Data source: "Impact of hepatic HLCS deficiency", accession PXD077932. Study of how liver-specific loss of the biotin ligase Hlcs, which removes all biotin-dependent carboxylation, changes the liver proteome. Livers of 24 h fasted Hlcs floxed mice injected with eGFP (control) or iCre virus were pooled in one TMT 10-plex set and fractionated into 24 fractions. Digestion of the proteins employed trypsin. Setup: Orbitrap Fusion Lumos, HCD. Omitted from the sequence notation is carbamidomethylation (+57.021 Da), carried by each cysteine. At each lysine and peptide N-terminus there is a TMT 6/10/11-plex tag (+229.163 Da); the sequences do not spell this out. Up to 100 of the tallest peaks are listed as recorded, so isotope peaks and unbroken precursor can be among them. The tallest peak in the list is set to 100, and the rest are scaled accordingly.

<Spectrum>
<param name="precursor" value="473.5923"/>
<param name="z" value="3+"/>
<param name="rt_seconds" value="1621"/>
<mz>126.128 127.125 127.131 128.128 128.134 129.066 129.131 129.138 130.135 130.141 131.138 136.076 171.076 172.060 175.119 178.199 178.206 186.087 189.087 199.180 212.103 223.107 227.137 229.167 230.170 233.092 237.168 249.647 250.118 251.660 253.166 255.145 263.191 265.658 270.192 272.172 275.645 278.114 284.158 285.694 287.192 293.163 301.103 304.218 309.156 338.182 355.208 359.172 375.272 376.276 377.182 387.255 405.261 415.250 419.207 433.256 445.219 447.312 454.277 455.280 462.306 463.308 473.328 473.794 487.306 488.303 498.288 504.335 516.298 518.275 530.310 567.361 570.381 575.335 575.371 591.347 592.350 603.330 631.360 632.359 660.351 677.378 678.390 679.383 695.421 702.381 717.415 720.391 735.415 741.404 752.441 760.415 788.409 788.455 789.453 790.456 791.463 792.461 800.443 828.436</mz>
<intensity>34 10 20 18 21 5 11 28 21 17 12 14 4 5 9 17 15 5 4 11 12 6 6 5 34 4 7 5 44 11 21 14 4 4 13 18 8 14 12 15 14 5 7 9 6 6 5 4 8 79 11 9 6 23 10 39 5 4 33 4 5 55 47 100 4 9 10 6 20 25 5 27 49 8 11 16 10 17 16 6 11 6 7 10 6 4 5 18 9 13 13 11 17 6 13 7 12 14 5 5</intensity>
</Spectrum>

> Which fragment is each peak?
m/z 126.13: reporter ion
m/z 127.13: reporter ion
m/z 127.13: reporter ion
m/z 128.13: reporter ion
m/z 128.13: reporter ion
m/z 129.13: reporter ion
m/z 129.14: reporter ion
m/z 130.14: reporter ion
m/z 130.14: reporter ion
m/z 131.14: reporter ion
m/z 175.12: y(1)+
m/z 230.17: whole tag
m/z 255.15: y(2)-NH3+
m/z 272.17: y(2)+
m/z 287.19: b(1)+
m/z 355.21: y(3)-CH4SO+
m/z 387.26: a(2)+
m/z 415.25: b(2)+
m/z 419.21: y(3)+
m/z 454.28: y(4)-CH4SO+
m/z 455.28: y(4)-CH4SO+ M+1
m/z 488.30: a(3)+
m/z 498.29: b(3)-H2O+
m/z 516.30: b(3)+
m/z 518.28: y(4)+
m/z 567.36: y(5)-CH4SO+
m/z 575.34: a(4)+
m/z 603.33: b(4)+
m/z 631.36: y(5)+
m/z 632.36: a(5)+
m/z 660.35: b(5)+
m/z 695.42: y(6)-CH4SO+
m/z 752.44: y(7)-CH4SO+
m/z 760.42: a(6)+
m/z 788.41: b(6)+

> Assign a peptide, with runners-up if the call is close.
1. GQTSGQIVM[Oxidation]PR (secure, 99%)

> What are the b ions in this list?
b1, b2, b3, b4, b5 and b6.

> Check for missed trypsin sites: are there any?
Missed sites: 0.